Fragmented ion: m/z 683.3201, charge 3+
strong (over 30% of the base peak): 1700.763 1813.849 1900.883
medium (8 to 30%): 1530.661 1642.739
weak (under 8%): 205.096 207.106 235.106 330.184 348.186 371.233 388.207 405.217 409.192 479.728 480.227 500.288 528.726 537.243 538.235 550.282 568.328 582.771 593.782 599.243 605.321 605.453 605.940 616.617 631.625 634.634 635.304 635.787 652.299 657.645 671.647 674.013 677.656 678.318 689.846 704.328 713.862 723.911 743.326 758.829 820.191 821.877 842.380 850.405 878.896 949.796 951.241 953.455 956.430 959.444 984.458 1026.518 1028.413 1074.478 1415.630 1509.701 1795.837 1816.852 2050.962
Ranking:
* FSIGLDNDIDRTYEMMK [very strong]
PTMs: none
Formula: C88H138N22O30S2
Calculated monoisotopic mass: 2046.9391 Da
Mass error: -0.3 ppm
Explained intensity: 74%
Cleavages seen: 11 of 16
Protein: Methionine-gamma-lyase (SAMN05444388_106131, A0A1M5Q035)
Observed mass: 2046.938 Da
Peaks accounted for: 205.096 y3(2+), 235.106 b2, 330.184 b3-H2O, 348.186 b3, 405.217 b4, 409.192 y3, 479.728 y7(2+), 500.288 b5-H2O, 528.726 y8-NH3(2+), 537.243 y8(2+), 538.235 y4, 593.782 y9(2+), 677.656 prec-NH3(3+), 842.380 y14-NH3(2+), 1415.630 y11, 1530.661 y12, 1700.763 y14, 1795.837 y15-H2O, 1813.849 y15, 1900.883 y16

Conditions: The sample analysed here came from Flavobacterium johnsoniae. Sample details: medium: CYE medium. enzyme=trypsin. Analysis was carried out on timsTOF Pro.